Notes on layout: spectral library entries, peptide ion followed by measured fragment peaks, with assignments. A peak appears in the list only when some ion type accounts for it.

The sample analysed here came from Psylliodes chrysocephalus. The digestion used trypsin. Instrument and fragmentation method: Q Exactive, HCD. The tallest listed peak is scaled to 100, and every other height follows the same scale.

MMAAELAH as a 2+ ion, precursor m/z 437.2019
84.045	9	imm. E-H2O
86.097	70	imm. L/I
102.055	7	imm. E
104.053	100	imm. M
110.071	17	imm. H
156.077	51	y1
227.114	27	y2
235.093	64	a2
263.088	25	b2
272.123	9	int(AAE)
334.124	6	b3
340.196	6	y3
385.206	6	int(AAEL)
469.241	7	y4
540.277	11	y5
611.316	26	y6
742.360	6	y7
Confidence in the match: high

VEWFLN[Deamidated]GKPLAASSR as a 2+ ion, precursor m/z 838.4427
120.081	17	imm. F
159.092	56	imm. W
175.120	12	y1
201.123	15	a2
229.117	22	b2
306.159	15	int(WF-CO)
334.154	18	int(WF)
349.182	7	y3
376.185	4	int(FLN[Deamidated])
414.233	7	int(LN[Deamidated]GK)
415.197	58	b3
420.218	4	y4
447.239	7	int(WFL)
463.198	9	int(EWF)
491.259	8	y5
501.272	12	y10++
534.271	13	a4
557.818	17	y11++
562.267	31	b4
622.341	4	y12-H2O++
631.350	27	y12++
675.349	9	b5
701.394	58	y7
715.380	8	y13-H2O++
724.388	54	y13++
788.903	9	y14++
886.511	51	y9
1001.539	100	y10
1114.620	47	y11
1261.686	18	y12
1447.755	4	y13
Confidence in the match: high

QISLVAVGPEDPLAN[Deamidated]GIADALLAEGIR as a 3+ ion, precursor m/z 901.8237
199.108	14	int(PE-CO)
211.144	21	int(PL)
214.156	16	a2
227.102	25	int(PE)
242.150	17	b2
282.181	36	int(PLA)
284.124	14	int(GPE)
311.172	14	b3-H2O
342.128	22	int(PED)
345.227	21	y3
397.209	17	int(DPLA)
474.266	16	y4
524.302	15	b5-NH3
541.337	23	b5
545.308	34	y5
594.364	16	b6-H2O
595.352	17	b6-NH3
612.371	24	b6
658.401	27	y6
693.426	16	b7-H2O
711.442	37	b7
771.473	19	y7
797.948	25	y16++
842.516	25	y8
957.537	39	y9
997.021	15	y20++
1028.574	100	y10
1109.588	20	b11
1141.659	16	y11
1198.686	26	y12
1313.710	89	y13
1384.744	46	y14
Confidence in the match: high